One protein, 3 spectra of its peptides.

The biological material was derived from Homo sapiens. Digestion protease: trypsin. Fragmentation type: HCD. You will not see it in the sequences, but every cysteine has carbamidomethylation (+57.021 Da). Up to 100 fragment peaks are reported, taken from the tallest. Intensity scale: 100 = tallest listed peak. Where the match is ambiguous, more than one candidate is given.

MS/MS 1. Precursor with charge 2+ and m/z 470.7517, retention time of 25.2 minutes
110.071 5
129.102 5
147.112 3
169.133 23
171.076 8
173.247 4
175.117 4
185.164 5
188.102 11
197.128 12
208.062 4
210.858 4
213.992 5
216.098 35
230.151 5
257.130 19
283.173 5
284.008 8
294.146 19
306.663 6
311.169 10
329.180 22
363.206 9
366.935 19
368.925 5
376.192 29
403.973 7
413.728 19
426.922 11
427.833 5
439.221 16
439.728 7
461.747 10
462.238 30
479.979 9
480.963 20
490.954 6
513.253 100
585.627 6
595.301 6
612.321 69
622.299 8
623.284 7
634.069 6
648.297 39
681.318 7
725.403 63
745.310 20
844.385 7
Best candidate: NTLVHSNR
Reliability: high
Runners-up: n/a
Marked peaks:
110.071	imm H
175.117	y1
188.102	a2
216.098	b2
257.130	y4++
306.663	y5++
311.169	b3-H2O
329.180	b3
363.206	y6++
376.192	y3
413.728	y7++
461.747	precursor-H2O++
462.238	precursor-NH3++
513.253	y4
595.301	y5-NH3
612.321	y5
725.403	y6

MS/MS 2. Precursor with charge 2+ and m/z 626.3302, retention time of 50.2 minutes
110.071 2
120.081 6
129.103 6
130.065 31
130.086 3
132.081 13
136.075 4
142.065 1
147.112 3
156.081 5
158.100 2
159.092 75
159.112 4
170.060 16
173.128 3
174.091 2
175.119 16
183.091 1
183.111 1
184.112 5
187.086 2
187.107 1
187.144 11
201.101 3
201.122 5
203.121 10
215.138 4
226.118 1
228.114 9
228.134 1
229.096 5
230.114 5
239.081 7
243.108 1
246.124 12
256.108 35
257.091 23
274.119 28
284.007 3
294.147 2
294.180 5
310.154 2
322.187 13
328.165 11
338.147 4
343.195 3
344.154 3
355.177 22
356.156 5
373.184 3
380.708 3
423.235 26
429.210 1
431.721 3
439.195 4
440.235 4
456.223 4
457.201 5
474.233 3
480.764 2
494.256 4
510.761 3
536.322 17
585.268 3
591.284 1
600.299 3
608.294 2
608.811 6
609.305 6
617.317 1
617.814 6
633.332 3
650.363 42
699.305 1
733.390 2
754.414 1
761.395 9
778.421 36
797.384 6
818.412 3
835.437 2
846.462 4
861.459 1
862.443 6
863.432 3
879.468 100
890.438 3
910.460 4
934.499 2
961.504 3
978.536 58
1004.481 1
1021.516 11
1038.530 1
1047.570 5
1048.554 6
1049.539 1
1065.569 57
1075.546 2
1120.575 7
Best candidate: WSVTQNLTFR
Reliability: high
Runners-up: n/a
Marked peaks:
120.081	imm F
159.092	imm W
159.112	int(SV-CO)
173.128	int(VT-CO)
175.119	y1
183.111	int(VT-H2O)
187.107	int(SV)
187.144	int(LT-CO)
201.122	int(VT)
215.138	int(LT)
228.134	int(NL)
230.114	int(TQ)
243.108	int(QN)
246.124	a2
256.108	b2-H2O
274.119	b2
322.187	y2
344.154	int(TQN)
355.177	b3-H2O
373.184	b3
380.708	y6-H2O++
423.235	y3
431.721	y7-NH3++
440.235	y7++
456.223	b4-H2O
474.233	b4
480.764	y8-H2O++
536.322	y4
585.268	b5-NH3
617.317	precursor-H2O++
617.814	precursor-NH3++
633.332	y5-NH3
650.363	y5
699.305	b6-NH3
761.395	y6-NH3
778.421	y6
861.459	y7-H2O
862.443	y7-NH3
879.468	y7
961.504	y8-NH3
978.536	y8
1065.569	y9

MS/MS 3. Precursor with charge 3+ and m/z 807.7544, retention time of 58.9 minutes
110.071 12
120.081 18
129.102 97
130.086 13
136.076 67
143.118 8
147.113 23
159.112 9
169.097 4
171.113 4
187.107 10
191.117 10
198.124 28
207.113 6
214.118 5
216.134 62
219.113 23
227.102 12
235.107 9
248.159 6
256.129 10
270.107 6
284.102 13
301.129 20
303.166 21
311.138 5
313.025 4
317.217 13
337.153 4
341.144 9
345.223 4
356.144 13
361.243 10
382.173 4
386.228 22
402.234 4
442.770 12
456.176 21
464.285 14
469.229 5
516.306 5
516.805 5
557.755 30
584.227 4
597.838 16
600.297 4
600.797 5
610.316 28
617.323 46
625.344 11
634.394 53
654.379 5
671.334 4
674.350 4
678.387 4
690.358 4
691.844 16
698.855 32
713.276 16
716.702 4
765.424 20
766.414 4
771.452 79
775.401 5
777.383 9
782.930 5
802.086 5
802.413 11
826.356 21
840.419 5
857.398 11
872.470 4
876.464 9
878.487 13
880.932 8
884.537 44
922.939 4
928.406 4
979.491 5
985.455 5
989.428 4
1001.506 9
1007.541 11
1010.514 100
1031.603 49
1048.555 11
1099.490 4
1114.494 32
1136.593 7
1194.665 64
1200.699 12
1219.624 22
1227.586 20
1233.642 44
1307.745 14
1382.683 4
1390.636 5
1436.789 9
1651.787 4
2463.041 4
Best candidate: VSSKPGDADQEIYFIHGLFGIK
Reliability: high
Runners-up: n/a
Marked peaks:
110.071	imm H
120.081	imm F
129.102	y1-H2O
130.086	y1-NH3
136.076	imm Y
143.118	int(GL-CO)
147.113	y1
159.112	y3++
169.097	b2-H2O
171.113	int(GL)
187.107	b2
198.124	int(SK-H2O)
216.134	int(SK)
256.129	b3-H2O
270.107	int(PGD)
303.166	int(SSK)
311.138	int(YF)
317.217	y3
341.144	int(PGDA)
386.228	y7++
402.234	b4
442.770	y8++
464.285	y4
516.306	y9++
516.805	y9++ M+1
557.755	b11++
584.227	int(PGDADQ)
597.838	y10++
634.394	y6
654.379	y11++
671.334	b7
771.452	y7
782.930	y13++
802.086	precursor-NH3+++
857.398	b9
884.537	y8
922.939	b17++
979.491	b18++
985.455	b10
1001.506	y18-H2O++
1010.514	y18++
1031.603	y9
1114.494	b11
1194.665	y10
1227.586	b12
1307.745	y11
1390.636	b13
1436.789	y12

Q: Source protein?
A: PI-PLC X domain-containing protein 2 (PLCXD2, Q0VAA5).

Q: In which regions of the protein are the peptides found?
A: WSVTQNLTFR (94-103), VSSKPGDADQEIYFIHGLFGIK (117-138), NTLVHSNR (284-291).

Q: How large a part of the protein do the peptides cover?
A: 40 out of 305 residues (13%).